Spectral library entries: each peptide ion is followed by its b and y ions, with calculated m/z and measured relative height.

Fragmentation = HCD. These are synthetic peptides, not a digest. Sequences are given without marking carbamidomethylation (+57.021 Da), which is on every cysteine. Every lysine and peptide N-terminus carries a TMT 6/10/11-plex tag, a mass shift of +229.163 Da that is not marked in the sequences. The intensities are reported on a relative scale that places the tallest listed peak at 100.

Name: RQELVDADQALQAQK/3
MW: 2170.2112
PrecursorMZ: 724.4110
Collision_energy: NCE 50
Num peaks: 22
193.639 5 b1++
257.669 5 b2++
322.190 76 b3++
376.276 56 y1+
378.732 24 b4++
386.271 23 b1+
428.266 12 b5++
485.780 100 b6++
504.334 25 y2+
514.330 6 b2+
521.298 9 b7++
575.371 32 y3+
578.812 52 b8++
642.841 6 b9++
643.372 30 b3+
703.430 8 y4+
756.457 17 b4+
855.525 9 b5+
970.552 40 b6+
1041.589 4 b7+
1156.616 29 b8+
1284.675 2 b9+

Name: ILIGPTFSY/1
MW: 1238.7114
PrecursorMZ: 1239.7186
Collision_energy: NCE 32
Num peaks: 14
269.113 1 y2+
343.254 47 b1+
416.182 2 y3+
456.338 100 b2+
569.422 77 b3+
614.282 8 y5+
626.444 41 b4+
671.304 8 y6+
723.497 1 b5+
784.388 3 y7+
824.544 13 b6+
897.472 4 y8+
971.613 10 b7+
1058.645 10 b8+

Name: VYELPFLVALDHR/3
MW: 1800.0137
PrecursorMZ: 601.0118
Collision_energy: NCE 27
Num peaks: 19
175.119 7 y1+
270.648 2 y4++
306.167 12 y5++
312.178 44 y2+
355.701 19 y6++
412.243 12 y7++
427.205 14 y3+
492.302 2 b2+
534.303 30 y9++
540.289 33 y4+
611.326 81 y5+
621.345 35 b3+
710.394 70 y6+
734.429 100 b4+
823.478 28 y7+
970.547 12 y8+
978.550 56 b6+
1067.600 7 y9+
1091.634 19 b7+

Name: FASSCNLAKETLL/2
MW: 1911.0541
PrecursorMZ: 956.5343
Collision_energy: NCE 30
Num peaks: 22
245.186 1 y2+
377.239 22 b1+
448.276 19 b2+
535.308 11 b3+
622.340 6 b4+
719.400 31 b9++
768.419 2 y12++
782.370 4 b5+
783.921 59 b10++
832.534 13 y5+
834.445 73 b11++
890.987 100 b12++
896.413 10 b6+
903.571 13 y6+
1009.497 12 b7+
1016.655 6 y7+
1080.535 11 b8+
1130.698 5 y8+
1290.729 7 y9+
1377.761 8 y10+
1464.793 12 y11+
1535.830 13 y12+

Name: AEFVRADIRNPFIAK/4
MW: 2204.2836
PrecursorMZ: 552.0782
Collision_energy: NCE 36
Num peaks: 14
376.276 20 y1+
429.917 20 b9+++
430.250 30 b2+
447.313 60 y2+
458.608 10 y10+++
467.932 20 b10+++
509.780 90 b7++
549.305 10 b12+++
560.397 50 y3+
577.318 20 b3+
592.688 20 y13+++
594.377 100 y8++
687.409 10 y10++
804.518 20 y5+

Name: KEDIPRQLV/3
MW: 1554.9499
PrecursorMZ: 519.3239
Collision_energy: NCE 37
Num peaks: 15
118.086 6 y1+
231.170 4 y2+
294.218 3 b1++
358.739 10 b2++
416.252 100 b3++
472.794 37 b4++
521.321 3 b5++
599.371 12 b6++
612.383 15 y5+
663.401 2 b7++
725.467 35 y6+
831.498 3 b3+
840.494 4 y7+
944.582 2 b4+
969.536 3 y8+

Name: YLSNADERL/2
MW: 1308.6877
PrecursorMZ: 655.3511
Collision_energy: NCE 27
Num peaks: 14
288.203 7 y2+
393.234 7 b1+
417.246 100 y3+
506.318 5 b2+
589.804 11 b8++
593.350 2 b3+
603.310 1 y5+
707.393 3 b4+
717.353 1 y6+
778.430 2 b5+
804.385 3 y7+
893.457 65 b6+
917.469 4 y8+
1022.499 5 b7+

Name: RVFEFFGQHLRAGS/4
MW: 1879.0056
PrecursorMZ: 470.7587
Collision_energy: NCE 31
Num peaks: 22
106.050 6 y1+
193.639 3 b1++
320.680 58 y6++
381.229 16 b4++
390.210 29 y4+
413.220 6 y8++
454.763 35 b5++
459.914 16 b9+++
486.754 6 y9++
503.294 100 y5+
528.297 26 b6++
549.642 6 b11+++
556.808 65 b7++
560.288 10 y10++
592.328 10 b13+++
620.837 100 b8++
624.810 3 y11++
640.353 48 y6+
689.367 3 b9++
768.411 3 y7+
908.519 3 b5+
1112.609 3 b7+

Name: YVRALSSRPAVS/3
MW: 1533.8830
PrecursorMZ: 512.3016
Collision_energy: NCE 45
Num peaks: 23
106.050 18 y1+
205.118 15 y2+
276.155 2 y3+
324.705 53 b3++
360.224 9 b4++
373.208 18 y4+
393.234 100 b1+
416.766 20 b5++
460.282 33 b6++
492.302 55 b2+
503.798 33 b7++
522.301 5 y10++
529.309 9 y5+
571.836 7 y11++
581.848 4 b8++
616.341 25 y6+
630.375 7 b9++
648.403 4 b3+
665.893 4 b10++
703.373 51 y7+
816.457 22 y8+
887.495 24 y9+
1006.588 5 b7+